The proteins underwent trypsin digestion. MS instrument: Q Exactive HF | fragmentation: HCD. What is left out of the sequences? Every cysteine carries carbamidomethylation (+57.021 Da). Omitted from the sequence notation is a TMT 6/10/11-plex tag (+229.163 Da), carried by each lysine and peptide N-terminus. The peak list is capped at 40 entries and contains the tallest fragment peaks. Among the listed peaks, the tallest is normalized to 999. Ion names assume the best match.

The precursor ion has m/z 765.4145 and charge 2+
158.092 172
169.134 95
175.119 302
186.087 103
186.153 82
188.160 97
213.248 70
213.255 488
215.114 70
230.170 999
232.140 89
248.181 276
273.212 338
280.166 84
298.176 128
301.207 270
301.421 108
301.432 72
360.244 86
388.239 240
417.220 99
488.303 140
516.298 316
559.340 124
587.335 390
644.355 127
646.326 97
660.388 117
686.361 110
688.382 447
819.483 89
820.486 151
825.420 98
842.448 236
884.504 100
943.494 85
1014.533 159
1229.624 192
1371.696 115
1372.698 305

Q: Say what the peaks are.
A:
y1 175.119
y2 232.140
y4 417.220
y6 646.326
y8 842.448
y9 943.494
y10 1014.533
y12 1229.624
b1 301.207
b2 388.239
b3 516.298
b4 587.335
b5 688.382
b7 884.504
y1-NH3 158.092
y2-NH3 215.114
y8-NH3 825.420
a1 273.212
a2 360.244
a3 488.303
a4 559.340
a5 660.388
int. QG 186.087
int. TPV-H2O 280.166
int. TPV 298.176
cleaved tag 230.170

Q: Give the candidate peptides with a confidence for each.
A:
1) ASQATPVTQGQGR | near certain, 99%

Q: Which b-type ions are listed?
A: b1, b2, b3, b4, b5 and b7.